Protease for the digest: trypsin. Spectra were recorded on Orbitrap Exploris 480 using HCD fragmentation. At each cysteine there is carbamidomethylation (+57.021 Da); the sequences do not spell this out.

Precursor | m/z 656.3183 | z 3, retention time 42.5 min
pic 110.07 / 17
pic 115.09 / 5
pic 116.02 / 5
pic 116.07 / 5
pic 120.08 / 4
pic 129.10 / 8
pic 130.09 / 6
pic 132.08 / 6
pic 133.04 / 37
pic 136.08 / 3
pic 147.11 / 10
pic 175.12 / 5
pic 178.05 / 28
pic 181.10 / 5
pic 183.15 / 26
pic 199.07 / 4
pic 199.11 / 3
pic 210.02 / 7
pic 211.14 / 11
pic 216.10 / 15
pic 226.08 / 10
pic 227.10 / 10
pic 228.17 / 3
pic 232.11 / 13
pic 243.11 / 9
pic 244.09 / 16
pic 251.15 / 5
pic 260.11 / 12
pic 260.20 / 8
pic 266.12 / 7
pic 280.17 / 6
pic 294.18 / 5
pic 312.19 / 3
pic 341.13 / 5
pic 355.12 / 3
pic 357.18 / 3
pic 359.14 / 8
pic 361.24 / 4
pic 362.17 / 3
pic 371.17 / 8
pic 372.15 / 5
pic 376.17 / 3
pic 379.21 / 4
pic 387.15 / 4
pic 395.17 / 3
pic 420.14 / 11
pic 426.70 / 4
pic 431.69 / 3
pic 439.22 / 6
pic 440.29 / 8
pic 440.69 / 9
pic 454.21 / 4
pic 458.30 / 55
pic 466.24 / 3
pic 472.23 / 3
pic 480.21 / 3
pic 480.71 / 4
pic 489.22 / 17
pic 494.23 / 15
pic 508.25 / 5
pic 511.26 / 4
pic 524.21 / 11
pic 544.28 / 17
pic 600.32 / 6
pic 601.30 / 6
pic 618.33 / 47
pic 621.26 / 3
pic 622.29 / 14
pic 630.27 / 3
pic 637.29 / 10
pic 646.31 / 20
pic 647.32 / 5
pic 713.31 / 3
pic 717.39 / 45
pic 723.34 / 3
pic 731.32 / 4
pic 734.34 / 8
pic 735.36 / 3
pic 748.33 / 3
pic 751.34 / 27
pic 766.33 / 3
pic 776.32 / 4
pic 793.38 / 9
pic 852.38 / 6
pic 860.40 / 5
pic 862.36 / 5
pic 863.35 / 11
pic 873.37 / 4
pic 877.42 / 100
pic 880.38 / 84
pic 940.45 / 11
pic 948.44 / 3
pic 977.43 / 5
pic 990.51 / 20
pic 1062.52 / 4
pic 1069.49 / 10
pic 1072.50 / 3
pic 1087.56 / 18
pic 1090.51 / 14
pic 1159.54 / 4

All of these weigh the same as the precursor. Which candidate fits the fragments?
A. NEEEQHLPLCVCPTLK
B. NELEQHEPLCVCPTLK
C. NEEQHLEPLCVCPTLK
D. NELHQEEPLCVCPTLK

NELHQEEPLCVCPTLK, labeled D. Ion matches (b and y): 17 for A, 20 for B, 19 for C and 22 for D.

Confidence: 0.99
Fragment annotation: 110.07 immonium H, 129.10 y1-H2O, 130.09 y1-NH3, 133.04 immonium C(cam), 147.11 y1, 181.10 int. PT-H2O, 183.15 int. PL-CO, 199.11 int. PT, 211.14 int. PL, 216.10 a2, 226.08 b2-H2O, 227.10 int. EP, 232.11 int. CV-CO, 244.09 b2, 251.15 int. LH, 260.11 int. CV, 260.20 y2, 266.12 int. HQ, 294.18 int. PTL-H2O, 312.19 int. PTL, 341.13 int. CPT-H2O, 357.18 b3, 359.14 int. CPT, 361.24 y3, 371.17 int. PLC, 376.17 b6²⁺, 379.21 int. LHQ, 387.15 int. QEE, 395.17 int. HQE, 420.14 int. CVC, 431.69 b7-H2O²⁺, 439.22 y7²⁺, 440.29 y4-H2O, 440.69 b7²⁺, 458.30 y4, 480.21 b8-H2O²⁺, 480.71 b8-NH3²⁺, 489.22 b8²⁺, 494.23 b4, 508.25 int. ELHQ, 524.21 int. HQEE, 544.28 y9²⁺, 600.32 y5-H2O, 601.30 y5-NH3, 618.33 y5, 622.29 b5, 630.27 int. PLCVC, 717.39 y6, 723.34 a6, 751.34 b6, 852.38 a7, 860.40 y7-NH3, 862.36 b7-H2O, 863.35 b7-NH3, 877.42 y7, 880.38 b7, 977.43 b8, 990.51 y8, 1062.52 a9, 1072.50 b9-H2O, 1087.56 y9, 1090.51 b9